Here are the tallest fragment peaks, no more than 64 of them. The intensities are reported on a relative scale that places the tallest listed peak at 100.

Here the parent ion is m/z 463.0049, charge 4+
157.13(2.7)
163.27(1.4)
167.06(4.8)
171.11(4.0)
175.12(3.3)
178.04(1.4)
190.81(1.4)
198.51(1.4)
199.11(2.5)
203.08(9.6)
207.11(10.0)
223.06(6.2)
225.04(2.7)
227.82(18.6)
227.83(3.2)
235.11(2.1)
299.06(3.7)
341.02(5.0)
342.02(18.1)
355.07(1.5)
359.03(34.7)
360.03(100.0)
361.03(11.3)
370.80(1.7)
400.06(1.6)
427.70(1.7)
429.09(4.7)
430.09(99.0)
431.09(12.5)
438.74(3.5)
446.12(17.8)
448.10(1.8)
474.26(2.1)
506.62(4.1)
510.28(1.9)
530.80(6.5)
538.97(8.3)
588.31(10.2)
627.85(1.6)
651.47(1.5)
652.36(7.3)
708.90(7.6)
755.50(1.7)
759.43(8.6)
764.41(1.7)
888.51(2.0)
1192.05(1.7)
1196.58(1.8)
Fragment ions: y10(2+) (588.31), a2 (207.11), y13(2+) (759.43), y14(3+) (538.97), y12(2+) (708.90), y11(2+) (652.36), y9(2+) (530.80), y13(3+) (506.62), y7(2+) (438.74), y1 (175.12), b2 (235.11), y8(2+) (474.26)
Candidates: {"YAPTLKDLAPRDFVSR": "99%"}
Mods: none | Elemental formula: C84H133N23O24 | Calculated monoisotopic mass: 1847.9894 Da | Mass error: +0.6 ppm | Bond coverage: 9 of 15 | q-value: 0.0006 | Stretches of unproven order: Y1-A2, P10-S15

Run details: Digest: trypsin. Mass spectrometer: Orbitrap Exploris 240.